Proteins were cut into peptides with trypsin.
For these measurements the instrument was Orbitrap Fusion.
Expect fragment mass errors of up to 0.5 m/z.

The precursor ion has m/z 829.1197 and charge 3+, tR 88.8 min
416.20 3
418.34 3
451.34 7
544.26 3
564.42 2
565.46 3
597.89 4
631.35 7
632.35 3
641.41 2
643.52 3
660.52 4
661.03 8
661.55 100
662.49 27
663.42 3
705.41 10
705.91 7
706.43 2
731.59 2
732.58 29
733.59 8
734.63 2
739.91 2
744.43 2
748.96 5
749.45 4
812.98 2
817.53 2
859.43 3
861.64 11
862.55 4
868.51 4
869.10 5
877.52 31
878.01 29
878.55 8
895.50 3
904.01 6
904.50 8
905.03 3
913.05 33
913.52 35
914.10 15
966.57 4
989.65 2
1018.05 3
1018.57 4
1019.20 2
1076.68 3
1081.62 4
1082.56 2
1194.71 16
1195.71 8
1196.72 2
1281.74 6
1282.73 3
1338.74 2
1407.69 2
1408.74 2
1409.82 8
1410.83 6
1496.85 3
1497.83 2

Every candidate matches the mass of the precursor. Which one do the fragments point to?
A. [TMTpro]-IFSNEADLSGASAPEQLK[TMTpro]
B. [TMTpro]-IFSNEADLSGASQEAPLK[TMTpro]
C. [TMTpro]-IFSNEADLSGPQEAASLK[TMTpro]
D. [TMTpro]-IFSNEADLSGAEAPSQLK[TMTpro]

Answer: B
The counts of b and y ions that match are 14 for A, 17 for B, 10 for C and 12 for D.

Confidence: very high
Fragment ions: b1 (418.34), y1 (451.34), b2 (565.46), b9++ (641.41), y3-H2O (643.52), b10-H2O++ (661.03), y3 (661.55), y3 isotope (662.49), b11++ (705.41), y4 (732.58), y4 isotope (733.59), b12++ (748.96), y5 (861.64), y5 isotope (862.55), b14-H2O++ (868.51), b14++ (877.52), b5 (895.50), b15-H2O++ (904.01), b15++ (913.05), b6 (966.57), y6 (989.65), b17++ (1018.05), y7 (1076.68), b7 (1081.62), b7 isotope (1082.56), b8 (1194.71), b8 isotope (1195.71), b9 (1281.74), b9 isotope (1282.73), b10 (1338.74), b11 (1409.82), b11 isotope (1410.83), b12 (1496.85), b12 isotope (1497.83)